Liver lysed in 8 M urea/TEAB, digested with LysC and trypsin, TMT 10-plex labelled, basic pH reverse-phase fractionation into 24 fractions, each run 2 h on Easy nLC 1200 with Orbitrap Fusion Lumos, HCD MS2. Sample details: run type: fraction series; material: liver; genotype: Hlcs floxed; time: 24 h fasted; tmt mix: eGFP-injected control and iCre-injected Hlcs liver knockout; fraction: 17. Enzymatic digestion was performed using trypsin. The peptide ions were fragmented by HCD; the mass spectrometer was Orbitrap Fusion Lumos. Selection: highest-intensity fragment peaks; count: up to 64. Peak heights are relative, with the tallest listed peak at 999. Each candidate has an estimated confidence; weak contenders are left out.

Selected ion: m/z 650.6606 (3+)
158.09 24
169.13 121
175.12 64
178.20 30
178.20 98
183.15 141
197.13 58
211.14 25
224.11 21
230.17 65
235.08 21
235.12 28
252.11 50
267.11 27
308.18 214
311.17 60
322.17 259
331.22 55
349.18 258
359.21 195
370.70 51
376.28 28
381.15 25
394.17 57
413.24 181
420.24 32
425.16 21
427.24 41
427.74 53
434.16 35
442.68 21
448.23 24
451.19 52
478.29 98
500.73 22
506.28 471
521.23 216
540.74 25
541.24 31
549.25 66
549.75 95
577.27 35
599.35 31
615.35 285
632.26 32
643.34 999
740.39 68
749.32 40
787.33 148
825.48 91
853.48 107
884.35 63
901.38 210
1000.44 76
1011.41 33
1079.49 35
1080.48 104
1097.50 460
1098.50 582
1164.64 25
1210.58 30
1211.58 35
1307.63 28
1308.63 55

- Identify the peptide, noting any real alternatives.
  (+229.16)-EFHPLPVNHEGDSSR
P(correct): 99%
Not ruled out: n/a

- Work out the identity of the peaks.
  y1 = 175.12 | y3 = 349.18 | y5 = 521.23 | y7 = 787.33 | y7^2 = 394.17 | y8 = 901.38 | y8^2 = 451.19 | y9 = 1000.44 | y9^2 = 500.73 | y10 = 1097.50 | y10^2 = 549.25 | y11 = 1210.58 | y12 = 1307.63 | b1 = 359.21 | b2 = 506.28 | b3 = 643.34 | b3^2 = 322.17 | b4 = 740.39 | b4^2 = 370.70 | b5 = 853.48 | b5^2 = 427.24 | y1-NH3 = 158.09 | y6-H2O = 632.26 | y8-NH3 = 884.35 | y8-NH3^2 = 442.68 | y10-H2O = 1079.49 | y10-NH3 = 1080.48 | y10-NH3^2 = 540.74 | a1 = 331.22 | a2 = 478.29 | a3 = 615.35 | a5 = 825.48 | int PV-CO = 169.13 | int PL-CO = 183.15 | int PV = 197.13 | int PL = 211.14 | int NH-CO = 224.11 | int HP = 235.12 | int NH = 252.11 | int HE = 267.11 | int PVN = 311.17 | int NHE = 381.15 | int PVNH = 448.23 | int PVNHE = 577.27 | whole tag = 230.17 | y10-NH3^2 isotope = 541.24 | y10 isotope = 1098.50 | y11 isotope = 1211.58

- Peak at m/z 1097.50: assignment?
  The peak at m/z 1097.50 is assigned to y10, which represents the last 10 residues (PVNHEGDSSR), charge 1+.

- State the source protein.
  FGGY carbohydrate kinase domain-containing protein (Fggy, A2AJL3), residues 96 to 110.